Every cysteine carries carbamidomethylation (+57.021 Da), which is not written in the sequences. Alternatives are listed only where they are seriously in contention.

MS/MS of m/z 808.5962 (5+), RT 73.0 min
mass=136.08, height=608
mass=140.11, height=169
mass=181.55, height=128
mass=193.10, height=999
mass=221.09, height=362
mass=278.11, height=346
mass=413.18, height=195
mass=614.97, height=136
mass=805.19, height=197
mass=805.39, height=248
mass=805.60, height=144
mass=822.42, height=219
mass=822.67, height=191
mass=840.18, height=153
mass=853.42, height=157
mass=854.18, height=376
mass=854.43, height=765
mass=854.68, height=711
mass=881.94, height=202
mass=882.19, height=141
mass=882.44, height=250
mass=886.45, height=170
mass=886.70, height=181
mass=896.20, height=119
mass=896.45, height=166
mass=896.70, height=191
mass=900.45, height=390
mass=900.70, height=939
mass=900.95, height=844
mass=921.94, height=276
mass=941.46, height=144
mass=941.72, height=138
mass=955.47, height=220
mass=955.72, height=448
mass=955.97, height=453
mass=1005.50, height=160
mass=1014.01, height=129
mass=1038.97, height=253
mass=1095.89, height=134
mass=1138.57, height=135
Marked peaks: 853.42 = y16++, 614.97 = y17+++ +H, 1014.01 = y18++ +K(+56.03), 1005.50 = y28+++, 1095.89 = y31+++ +GTL, 1138.57 = y33+++ +GA, 221.09 = b2+ +GY, 278.11 = b3+ +G, 193.10 = a2+, 805.19 = parent-NH3^5, 136.08 = immonium Y, 805.39 = parent-NH3^5 isotope, 805.60 = parent-NH3^5 2nd isotope
Proposed peptide: GYGYGQGAGTLSTDKGESLGIK(+56.03)HEEAPGHRPTTNPNASK (long shot, 35%); none of these (likely, 65%)
Neutral mass: 4037.945 Da

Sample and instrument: Organisms in this study: Escherichia coli and Homo sapiens. The study tests whether pre-fixing cells with 4% formaldehyde, optionally followed by Triton X-100 permeabilization, preserves cell structure and improves in situ protein labeling and crosslinking for crosslinking mass spectrometry. These runs are monovalent NHS-ester labeling experiments in A549 lung carcinoma cells, comparing live cells with formaldehyde-fixed and fixed plus permeabilized cells, to measure the percent of the proteome labeled. Recorded for this sample: strain: A549; material: cells; treatment: 4% formaldehyde fixation; dose: 1 mM labeling reagent; time: 30 min labeling; medium: Ham's F-12K with 10% FBS. Proteolysis: trypsin. Fragment spectra were generated by HCD and measured on Orbitrap Eclipse.